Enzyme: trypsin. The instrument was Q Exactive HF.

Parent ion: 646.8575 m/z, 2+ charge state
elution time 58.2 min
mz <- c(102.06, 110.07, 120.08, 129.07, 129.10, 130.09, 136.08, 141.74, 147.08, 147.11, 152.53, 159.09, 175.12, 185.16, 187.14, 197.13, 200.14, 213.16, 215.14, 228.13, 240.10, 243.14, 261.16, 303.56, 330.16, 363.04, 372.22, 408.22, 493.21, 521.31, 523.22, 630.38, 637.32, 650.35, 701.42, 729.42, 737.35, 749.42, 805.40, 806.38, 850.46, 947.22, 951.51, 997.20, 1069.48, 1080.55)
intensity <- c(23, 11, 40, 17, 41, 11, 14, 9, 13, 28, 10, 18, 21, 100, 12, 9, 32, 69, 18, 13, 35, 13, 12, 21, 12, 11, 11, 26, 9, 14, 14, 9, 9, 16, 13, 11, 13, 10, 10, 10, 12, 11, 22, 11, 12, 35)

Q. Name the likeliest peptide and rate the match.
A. VLETTVEIFNK - 99%

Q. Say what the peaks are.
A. 102.06 (imm E), 120.08 (imm F), 129.10 (y_1-H2O), 130.09 (y_1-NH3), 147.11 (y_1), 185.16 (a_2), 213.16 (b_2), 215.14 (internal LE-CO), 243.14 (internal LE), 261.16 (y_2), 408.22 (y_3), 521.31 (y_4), 650.35 (y_5), 749.42 (y_6), 850.46 (y_7), 951.51 (y_8), 1080.55 (y_9)

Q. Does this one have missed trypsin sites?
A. There are none.

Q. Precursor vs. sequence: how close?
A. Taking 646.8585 as the calculated m/z, the error equals -1.5 ppm.

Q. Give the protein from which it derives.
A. Vacuolar protein sorting-associated protein 35 (VPS35, Q2HJG5), residues 372 to 382.

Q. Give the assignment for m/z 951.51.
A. The ion y_8 gives the peak at m/z 951.51; it corresponds to the last 8 residues (TTVEIFNK), charge 1+.